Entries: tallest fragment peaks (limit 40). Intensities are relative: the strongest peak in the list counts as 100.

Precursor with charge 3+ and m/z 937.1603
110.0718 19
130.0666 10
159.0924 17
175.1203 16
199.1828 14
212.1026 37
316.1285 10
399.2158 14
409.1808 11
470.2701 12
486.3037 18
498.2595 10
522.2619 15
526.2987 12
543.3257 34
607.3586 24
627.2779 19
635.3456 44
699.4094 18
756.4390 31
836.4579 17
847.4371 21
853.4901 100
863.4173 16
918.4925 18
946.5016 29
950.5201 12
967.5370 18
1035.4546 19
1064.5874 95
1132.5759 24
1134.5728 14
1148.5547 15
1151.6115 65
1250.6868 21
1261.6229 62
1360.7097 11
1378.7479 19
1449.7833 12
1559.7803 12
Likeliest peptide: LLGDVHPDVWEVAGAVSPNPGGVGPLTR
Posterior probability: 0.99
Mods: none
Elemental formula: C126H197N35O38
Theoretical neutral mass: 2808.4559 Da
Precursor mass error: +1.1 ppm
Bond coverage: 17 of 27
Protein match: Bifunctional protein FolD (folD, Q8NSM0)
Protein positions: 240-267
Observed mass: 2808.459 Da
Stretches of unproven order: L1-H6, P7-D8, G14-A15, G22-V23, P25-T27
Peak identities:
y1+: 175.1203
y4+: 486.3037
y5+: 543.3257
y7+: 699.4094
y8+: 756.4390
y9+: 853.4901
y10+: 967.5370
y11+: 1064.5874
y12+: 1151.6115
y13+: 1250.6868
y15+: 1378.7479
y16+: 1449.7833
b6+: 635.3456
b8+: 847.4371
b9+: 946.5016
b10+: 1132.5759
b11+: 1261.6229
b12+: 1360.7097
b15+: 1559.7803
y5-NH3+: 526.2987
y9-NH3+: 836.4579
y10-NH3+: 950.5201
a2+: 199.1828
a6+: 607.3586
internal-PN: 212.1026
internal-WE: 316.1285
internal-GDVH: 409.1808
internal-PDVWE: 627.2779
Imm-H: 110.0718
Imm-W: 159.0924

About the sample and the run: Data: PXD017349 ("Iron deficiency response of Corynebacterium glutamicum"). Organism of origin: Corynebacterium glutamicum ATCC 13032. Cells disrupted by bead beating; soluble proteins digested in solution with trypsin; ultrafiltered through a 10 kDa filter; nanoLC-MS/MS shotgun (DDA) and SWATH-MS on a TripleTOF 6600. Conditions of this sample: strain: ATCC 13032; genotype: wild type; material: cells; medium: glucose minimal medium; time: late exponential phase; treatment: regular iron; dose: 36 µM iron. For digestion, trypsin was used. The measurements were made on TripleTOF 6600.